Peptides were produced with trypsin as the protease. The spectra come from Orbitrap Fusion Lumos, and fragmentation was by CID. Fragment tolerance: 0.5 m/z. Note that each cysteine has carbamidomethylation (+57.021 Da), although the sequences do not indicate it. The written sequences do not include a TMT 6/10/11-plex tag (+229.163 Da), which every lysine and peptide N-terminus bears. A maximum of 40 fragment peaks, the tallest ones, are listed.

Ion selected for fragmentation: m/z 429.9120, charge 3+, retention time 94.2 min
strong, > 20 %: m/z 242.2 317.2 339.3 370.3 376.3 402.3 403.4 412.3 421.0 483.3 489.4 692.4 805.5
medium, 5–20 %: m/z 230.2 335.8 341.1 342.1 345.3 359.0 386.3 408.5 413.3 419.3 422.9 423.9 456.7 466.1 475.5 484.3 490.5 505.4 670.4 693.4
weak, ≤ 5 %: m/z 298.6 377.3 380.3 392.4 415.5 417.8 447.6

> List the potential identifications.
* AYLDIPNPR	90%

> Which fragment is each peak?
y3 +NPR (386.3); y4 +P (483.3); y4 2+ (242.2); y5 2+ +I (298.6); b4 (692.4); b5 +I (805.5); b5 2+ (403.4); p-H2O 3+ (423.9); y4 M+1 (484.3)

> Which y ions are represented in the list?
y3, y4 and y5.

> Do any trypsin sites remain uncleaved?
Zero missed sites.

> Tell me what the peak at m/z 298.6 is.
The ion y5 2+ accounts for m/z 298.6: the last 5 residues (IPNPR), charge 2+.